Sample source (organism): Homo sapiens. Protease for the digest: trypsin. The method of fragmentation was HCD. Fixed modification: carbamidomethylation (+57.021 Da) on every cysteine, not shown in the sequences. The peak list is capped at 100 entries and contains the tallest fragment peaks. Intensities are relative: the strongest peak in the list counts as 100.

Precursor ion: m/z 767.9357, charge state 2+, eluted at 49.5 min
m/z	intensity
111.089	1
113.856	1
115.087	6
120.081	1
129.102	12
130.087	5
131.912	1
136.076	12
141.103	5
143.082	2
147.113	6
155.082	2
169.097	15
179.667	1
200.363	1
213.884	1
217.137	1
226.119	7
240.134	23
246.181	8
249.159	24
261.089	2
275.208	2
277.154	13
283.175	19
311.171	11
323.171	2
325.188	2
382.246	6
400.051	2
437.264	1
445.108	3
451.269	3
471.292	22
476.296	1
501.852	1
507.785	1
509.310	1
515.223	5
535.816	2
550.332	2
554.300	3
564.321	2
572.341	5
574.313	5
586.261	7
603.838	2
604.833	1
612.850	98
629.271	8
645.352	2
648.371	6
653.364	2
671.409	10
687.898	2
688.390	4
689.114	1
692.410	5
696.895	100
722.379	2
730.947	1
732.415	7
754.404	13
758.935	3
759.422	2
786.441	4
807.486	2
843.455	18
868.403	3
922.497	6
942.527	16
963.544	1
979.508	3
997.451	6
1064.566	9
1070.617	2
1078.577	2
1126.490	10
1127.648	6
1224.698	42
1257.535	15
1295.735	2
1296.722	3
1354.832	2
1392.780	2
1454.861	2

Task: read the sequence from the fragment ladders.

A precursor at m/z 767.9357 with charge 2+ means a neutral mass of 1533.857 Da.

y ladder from the C-terminus, baseline water + proton = 19.018:
y1 147.113: +128.095 = K
y2 246.181: +99.068 = V
y4 471.292: +225.111 = tentatively P + Q, order unknown
y5 572.341: +101.049 = T
y6 671.409: +99.068 = V
y7 786.441: +115.032 = D
y8 843.455: +57.014 = G
y9 942.527: +99.072 = V
y10 1070.617: +128.090 = K
y11 1127.648: +57.031 = G
y12 1224.698: +97.050 = P
y13 1295.735: +71.037 = A
y14 1392.780: +97.045 = P
Mass difference, last y ion to MH+: 142.08 = a mass that would fit A + A

b fragments, read from the N-terminus, starting with one proton (1.007):
b2 143.082: +142.075 = a mass that would fit A + A
b3 240.134: +97.052 = P
b4 311.171: +71.037 = A
b 692.410: +381.239 = residues not identified by this step
b 1064.566: +372.156 = a mass that would fit W + W

Combined: [142.075 Da]PAPGKVGDVT[225.111 Da]VK. These steps give only the mass of each gap.

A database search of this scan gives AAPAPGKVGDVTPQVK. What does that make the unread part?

The gap of 142.075 is AA, calculated 142.074.
The gap of 225.111 is PQ, calculated 225.111.
Its calculated mass is 1533.851 Da, and the precursor gives 1533.857.

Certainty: confident
Peak assignments: y1 at 147.113, y2 at 246.181, y4 at 471.292, y5 at 572.341, y6 at 671.409, y7 at 786.441, y8 at 843.455, y9 at 942.527, y10 at 1070.617, y10(2+) at 535.816, y11 at 1127.648, y11(2+) at 564.321, y12 at 1224.698, y12(2+) at 612.850, y13 at 1295.735, y13(2+) at 648.371, y14 at 1392.780, y14(2+) at 696.895, y15(2+) at 732.415, b2 at 143.082, b3 at 240.134, b4 at 311.171, b8 at 692.410, b12 at 1064.566, b14(2+) at 645.352, y1-H2O at 129.102, y1-NH3 at 130.087, y12-H2O(2+) at 603.838, y14-H2O(2+) at 687.898, y14-NH3(2+) at 688.390, a2 at 115.087, a4 at 283.175, p-H2O(2+) at 758.935, p-NH3(2+) at 759.422, AP-CO internal at 141.103, PG internal at 155.082, AP internal at 169.097, PQ internal at 226.119, PAPG internal at 323.171, PQV internal at 325.188, PGKV internal at 382.246, PAPGK internal at 451.269, PAPGKV internal at 550.332